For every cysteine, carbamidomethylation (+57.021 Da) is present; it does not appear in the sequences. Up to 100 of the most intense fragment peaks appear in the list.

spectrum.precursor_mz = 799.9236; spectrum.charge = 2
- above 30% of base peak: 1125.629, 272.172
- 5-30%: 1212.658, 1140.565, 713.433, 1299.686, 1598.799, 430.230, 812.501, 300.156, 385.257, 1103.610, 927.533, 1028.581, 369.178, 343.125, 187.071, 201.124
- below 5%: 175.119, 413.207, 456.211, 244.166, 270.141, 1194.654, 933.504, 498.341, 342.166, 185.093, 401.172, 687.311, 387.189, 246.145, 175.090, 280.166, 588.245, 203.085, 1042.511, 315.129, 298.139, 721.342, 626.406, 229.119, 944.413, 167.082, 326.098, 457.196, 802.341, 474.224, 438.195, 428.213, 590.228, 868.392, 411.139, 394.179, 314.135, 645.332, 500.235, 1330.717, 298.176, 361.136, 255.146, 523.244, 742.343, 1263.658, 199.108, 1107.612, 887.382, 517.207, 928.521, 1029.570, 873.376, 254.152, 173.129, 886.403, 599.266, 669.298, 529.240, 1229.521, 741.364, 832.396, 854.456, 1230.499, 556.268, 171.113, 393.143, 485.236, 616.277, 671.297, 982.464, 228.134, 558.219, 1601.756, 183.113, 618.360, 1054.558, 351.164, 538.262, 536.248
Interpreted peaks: int SP-H2O 167.082, int PT-CO 171.113, int LS-CO 173.129, y_1 175.119, int LS-H2O 183.113, int SP 185.093, b_2 187.071, int PT 199.108, int LS 201.124, int DL 229.119, y_2-NH3 255.146, y_2 272.172, b_3 300.156, int PTD 314.135, b_4-H2O 369.178, y_3 385.257, b_4 387.189, int PTDV 413.207, b_5-H2O 456.211, b_5 474.224, y_4 498.341, int PTDVS 500.235, y_5 626.406, y_6 713.433, y_7 812.501, y_8 927.533, y_9 1028.581, y_10-H2O 1107.612, y_10 1125.629, y_11-H2O 1194.654, y_11 1212.658, y_12 1299.686
Peptide: ADLSSPTDVSQLIPR, 0.99
Modifications: none
Theoretical neutral mass: 1597.8312 Da
Precursor error: +0.9 ppm
From protein: Ketoreductase domain-containing protein (SMACR_06813, A0A8S8ZPS9)
Location: 72-86
Protein's organism: Sordaria macrospora
Measured neutral mass: 1597.833 Da

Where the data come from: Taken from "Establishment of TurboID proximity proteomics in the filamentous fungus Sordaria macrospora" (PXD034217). Taxon: Sordaria macrospora. Conditions of this sample: material: mycelium; medium: Sordaria Westergaard's medium with 50 nM biotin and 40 mg/L arginine; time: 4 days growth; treatment: biotin boost 10 µM, 30 min; extract: biotin affinity purification (Strep-Tactin). Digestion protease: trypsin. Which instrument? Q Exactive HF. The peak lists were processed by MaxQuant, which moves fragments of known charge to their 1+ m/z.